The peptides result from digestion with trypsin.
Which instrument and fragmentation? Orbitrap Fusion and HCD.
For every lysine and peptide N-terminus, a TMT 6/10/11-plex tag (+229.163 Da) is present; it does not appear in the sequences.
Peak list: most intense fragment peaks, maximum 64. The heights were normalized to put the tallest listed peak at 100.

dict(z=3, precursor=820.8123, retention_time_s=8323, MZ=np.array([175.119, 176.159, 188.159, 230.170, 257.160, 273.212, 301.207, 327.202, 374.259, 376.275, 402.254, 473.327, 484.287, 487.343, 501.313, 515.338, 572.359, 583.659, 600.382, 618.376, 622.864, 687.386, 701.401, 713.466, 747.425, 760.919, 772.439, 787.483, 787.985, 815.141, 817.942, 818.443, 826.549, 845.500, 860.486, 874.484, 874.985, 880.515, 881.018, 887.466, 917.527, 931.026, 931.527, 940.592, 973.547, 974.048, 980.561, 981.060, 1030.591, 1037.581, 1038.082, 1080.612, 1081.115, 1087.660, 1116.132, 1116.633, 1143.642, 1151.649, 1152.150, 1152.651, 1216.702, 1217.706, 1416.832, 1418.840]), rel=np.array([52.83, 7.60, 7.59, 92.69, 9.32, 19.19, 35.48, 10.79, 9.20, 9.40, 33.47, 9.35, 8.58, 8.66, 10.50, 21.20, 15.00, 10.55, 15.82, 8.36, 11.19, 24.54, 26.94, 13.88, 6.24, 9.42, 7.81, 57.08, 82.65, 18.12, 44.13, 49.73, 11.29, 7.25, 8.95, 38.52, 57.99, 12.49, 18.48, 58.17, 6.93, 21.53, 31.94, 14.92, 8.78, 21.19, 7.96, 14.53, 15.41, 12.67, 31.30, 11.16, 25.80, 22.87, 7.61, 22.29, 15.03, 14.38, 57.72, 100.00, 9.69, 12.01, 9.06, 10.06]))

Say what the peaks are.
y1 (175.119); y4 (501.313); y5 (600.382); y6 (713.466); y7 (826.549); y8 (940.592); y9 (1087.660); y10 (1216.702); y11++ (787.483); y13++ (880.515); y15++ (973.547); y17++ (1080.612); b1 (301.207); b2 (402.254); b3 (515.338); b4 (572.359); b5 (701.401); b6 (772.439); b7 (887.466); b8++ (622.864); b9++ (687.386); b10++ (760.919); b11++ (817.942); b12++ (874.484); b13++ (931.026); b14++ (980.561); b15++ (1037.581); y2-NH3 (257.160); y4-NH3 (484.287); a1 (273.212); a2 (374.259); a3 (487.343); precursor-NH3+++ (815.141); int. IVN (327.202); cleaved tag (230.170); y11++ 13C (787.985); b11++ 13C (818.443); b12++ 13C (874.985); y13++ 13C (881.018); b13++ 13C (931.527); b14++ 13C (981.060); y17++ 13C (1081.115); y10 13C (1217.706)

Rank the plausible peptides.
  ATLGEADKEFNLIVNLVR, 99%